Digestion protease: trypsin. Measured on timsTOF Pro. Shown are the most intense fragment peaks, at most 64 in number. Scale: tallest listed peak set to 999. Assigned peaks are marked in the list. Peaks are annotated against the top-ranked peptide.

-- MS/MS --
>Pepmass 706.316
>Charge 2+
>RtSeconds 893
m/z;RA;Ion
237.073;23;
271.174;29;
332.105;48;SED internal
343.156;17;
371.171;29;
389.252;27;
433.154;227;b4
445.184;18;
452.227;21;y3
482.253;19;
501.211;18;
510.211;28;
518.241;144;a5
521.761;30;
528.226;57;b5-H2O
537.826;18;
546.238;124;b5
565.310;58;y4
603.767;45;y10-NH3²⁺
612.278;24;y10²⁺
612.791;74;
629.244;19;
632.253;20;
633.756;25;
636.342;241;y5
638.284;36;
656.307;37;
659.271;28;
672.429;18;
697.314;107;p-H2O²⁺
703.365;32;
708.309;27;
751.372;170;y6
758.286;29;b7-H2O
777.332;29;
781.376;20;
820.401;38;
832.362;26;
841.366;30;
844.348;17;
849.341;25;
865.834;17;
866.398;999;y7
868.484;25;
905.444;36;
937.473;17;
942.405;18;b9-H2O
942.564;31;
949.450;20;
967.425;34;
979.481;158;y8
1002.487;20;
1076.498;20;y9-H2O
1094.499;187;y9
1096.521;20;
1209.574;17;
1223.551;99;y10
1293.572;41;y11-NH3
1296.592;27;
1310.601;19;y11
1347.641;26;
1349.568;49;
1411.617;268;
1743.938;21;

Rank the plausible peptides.
- TSEDIN[Deamidated]DALNYR (confidence 0.99)

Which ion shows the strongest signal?
mz=866.398; ion=y7; description=the last 7 residues (NDALNYR), charge 1+

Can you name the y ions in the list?
y3, y4, y5, y6, y7, y8, y9, y10 and y11.

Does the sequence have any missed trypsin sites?
None were missed.

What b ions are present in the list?
b4 and b5.